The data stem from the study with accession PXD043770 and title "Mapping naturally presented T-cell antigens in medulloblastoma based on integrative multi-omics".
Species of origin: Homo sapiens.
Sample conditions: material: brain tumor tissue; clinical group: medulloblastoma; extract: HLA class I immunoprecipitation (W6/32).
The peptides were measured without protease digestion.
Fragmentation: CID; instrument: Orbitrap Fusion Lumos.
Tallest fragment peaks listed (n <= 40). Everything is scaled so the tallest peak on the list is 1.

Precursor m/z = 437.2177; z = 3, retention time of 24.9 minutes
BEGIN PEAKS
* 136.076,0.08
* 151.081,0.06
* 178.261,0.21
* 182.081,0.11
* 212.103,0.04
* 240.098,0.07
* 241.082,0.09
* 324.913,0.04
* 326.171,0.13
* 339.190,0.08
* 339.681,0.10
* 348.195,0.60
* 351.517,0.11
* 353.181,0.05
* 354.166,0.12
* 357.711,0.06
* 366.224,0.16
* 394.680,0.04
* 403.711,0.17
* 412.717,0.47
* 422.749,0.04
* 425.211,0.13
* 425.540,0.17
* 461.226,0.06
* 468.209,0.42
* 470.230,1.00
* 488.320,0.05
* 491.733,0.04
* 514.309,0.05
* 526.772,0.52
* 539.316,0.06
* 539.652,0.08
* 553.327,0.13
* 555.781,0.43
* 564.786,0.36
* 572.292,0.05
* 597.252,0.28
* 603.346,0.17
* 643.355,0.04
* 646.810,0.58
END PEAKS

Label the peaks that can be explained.
182.081 is y1+ +Y | 348.195 is y5++ | 412.717 is y6++ +E | 470.230 is y7++ +D | 526.772 is y8++ +I | 351.517 is y8+++ | 564.786 is b9++ | 339.190 is y5-H2O++ | 339.681 is y5-NH3++ | 403.711 is y6-H2O++ | 461.226 is y7-H2O++ | 240.098 is b2-H2O+ | 241.082 is b2-NH3+ | 353.181 is b3-H2O+ | 354.166 is b3-NH3+ | 468.209 is b4-H2O+ | 597.252 is b5-H2O+ | 491.733 is b8-H2O++ | 555.781 is b9-H2O++ | 514.309 is internal QRTK | 136.076 is immonium Y

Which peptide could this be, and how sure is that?
QEIDEQRTKY
Confidence: very strong
Next best: none close